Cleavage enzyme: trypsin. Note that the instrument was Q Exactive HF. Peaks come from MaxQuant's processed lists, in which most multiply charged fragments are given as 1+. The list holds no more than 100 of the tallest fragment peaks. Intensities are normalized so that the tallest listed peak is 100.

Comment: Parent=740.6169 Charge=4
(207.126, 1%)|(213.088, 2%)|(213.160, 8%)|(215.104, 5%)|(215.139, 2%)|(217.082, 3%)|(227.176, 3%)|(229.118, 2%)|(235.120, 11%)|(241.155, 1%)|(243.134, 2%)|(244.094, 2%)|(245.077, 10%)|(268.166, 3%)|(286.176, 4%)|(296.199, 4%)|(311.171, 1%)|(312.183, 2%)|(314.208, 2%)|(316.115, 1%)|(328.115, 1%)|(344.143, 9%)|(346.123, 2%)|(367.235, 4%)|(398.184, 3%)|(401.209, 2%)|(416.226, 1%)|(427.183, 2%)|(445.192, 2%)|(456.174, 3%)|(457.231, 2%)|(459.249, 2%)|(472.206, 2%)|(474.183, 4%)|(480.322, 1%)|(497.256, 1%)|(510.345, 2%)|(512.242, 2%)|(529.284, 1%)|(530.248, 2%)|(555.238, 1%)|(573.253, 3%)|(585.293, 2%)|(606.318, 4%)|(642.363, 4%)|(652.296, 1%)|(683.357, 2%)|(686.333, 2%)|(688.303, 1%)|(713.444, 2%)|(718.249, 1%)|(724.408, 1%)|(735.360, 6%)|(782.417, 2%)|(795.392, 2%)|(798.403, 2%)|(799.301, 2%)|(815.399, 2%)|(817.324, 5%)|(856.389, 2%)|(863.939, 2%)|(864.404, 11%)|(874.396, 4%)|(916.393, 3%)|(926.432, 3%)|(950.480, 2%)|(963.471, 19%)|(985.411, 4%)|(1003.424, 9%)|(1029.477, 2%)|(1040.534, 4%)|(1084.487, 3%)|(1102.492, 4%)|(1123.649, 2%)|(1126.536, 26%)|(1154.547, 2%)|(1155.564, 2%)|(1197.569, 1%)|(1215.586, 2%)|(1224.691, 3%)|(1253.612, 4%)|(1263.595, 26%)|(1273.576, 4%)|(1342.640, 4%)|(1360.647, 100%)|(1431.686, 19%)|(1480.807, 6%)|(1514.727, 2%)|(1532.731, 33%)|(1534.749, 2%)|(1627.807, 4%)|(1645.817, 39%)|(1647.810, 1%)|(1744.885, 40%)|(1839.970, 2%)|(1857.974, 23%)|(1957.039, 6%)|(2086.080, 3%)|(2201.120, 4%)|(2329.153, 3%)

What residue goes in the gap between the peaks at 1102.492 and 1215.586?
With a residue mass of 113.084, leucine or isoleucine (L/I) matches the gap of 113.094.

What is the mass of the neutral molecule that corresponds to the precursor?
2958.438 Da = 4 × (m/z − 1.00728).

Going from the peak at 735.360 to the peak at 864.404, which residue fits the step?
The spacing of 129.044 matches glutamate (E), whose residue mass is 129.043.

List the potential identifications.
SVVDETGADEVIVLTAPHYVEEFFHR (very high)

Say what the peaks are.
y10 1360.647, y14 1744.885, y13 1645.817, y12 1532.731, y8 1126.536, y9 1263.595, y15 1857.974, y11 1431.686, y7 963.471, y6 864.404, int PH 235.120, int DE 245.077, b10 1003.424, int VI 213.160, y5 735.360, y16 1957.039, int VD 215.104, b11 1102.492, y4 606.318, int VLT-H2O 296.199, b10-H2O 985.411, y13-H2O 1627.807, b3 286.176, y18 2201.120, y10-H2O 1342.640, b11-H2O 1084.487, y20 2329.153, b3-H2O 268.166, y17 2086.080, int PHY 398.184, int DE-CO 217.082, y3 459.249, y15-H2O 1839.970, int GAD 244.094, int DET 346.123, y12-H2O 1514.727, b5-H2O 512.242, b12 1215.586, y2 312.183, b5 530.248, int LT 215.139, int VDET 445.192, y14-H2O²⁺ 863.939, int DEVI 457.231, b4 401.209, int EV 229.118, int VLT 314.208, b12-H2O 1197.569, int PH-CO 207.126, int DET-H2O 328.115, int PHYV 497.256, int ADE 316.115

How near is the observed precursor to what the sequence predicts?
The calculated m/z comes out at 740.6173, for an error of -0.5 ppm.